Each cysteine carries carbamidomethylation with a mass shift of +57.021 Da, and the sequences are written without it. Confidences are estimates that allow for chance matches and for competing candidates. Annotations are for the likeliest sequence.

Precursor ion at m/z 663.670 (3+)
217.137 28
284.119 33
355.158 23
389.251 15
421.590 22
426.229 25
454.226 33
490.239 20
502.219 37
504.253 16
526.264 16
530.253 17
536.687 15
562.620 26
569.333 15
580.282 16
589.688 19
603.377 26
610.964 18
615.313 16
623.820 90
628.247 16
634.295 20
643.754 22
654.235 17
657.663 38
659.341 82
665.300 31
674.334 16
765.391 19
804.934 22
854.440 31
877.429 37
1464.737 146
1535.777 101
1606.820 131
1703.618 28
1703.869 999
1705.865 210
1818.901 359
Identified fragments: y16 (1703.869), y17 (1818.901), y13 (1464.737), y15 (1606.820), y14 (1535.777), y11^2 (623.820), y12^2 (659.341), p-H2O^3 (657.663), b5 (454.226), y5 (603.377), int(DPAA) (355.158), y11-NH3^2 (615.313), y3 (389.251)
Leading candidate: GLDPAAFAGAEDRDITLTR [very strong]
Mods: none; Formula: C85H137N25O30; Theoretical neutral mass: 1987.9963 Da; Explained intensity: 72%; Protein: DUF1993 domain-containing protein (CCNA_03769, A0A0H3CD32); Protein positions: 102-120; Organism: Caulobacter vibrioides; Termini: one end was not made by the enzyme

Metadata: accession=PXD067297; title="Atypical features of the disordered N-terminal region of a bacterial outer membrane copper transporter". The material is from Caulobacter vibrioides NA1000. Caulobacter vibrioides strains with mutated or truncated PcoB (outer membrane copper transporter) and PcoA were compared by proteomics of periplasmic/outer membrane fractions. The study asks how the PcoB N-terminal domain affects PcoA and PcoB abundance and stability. Sample details: strain: NA1000; medium: PYE. Proteolysis was carried out with trypsin. Acquired on timsTOF Pro.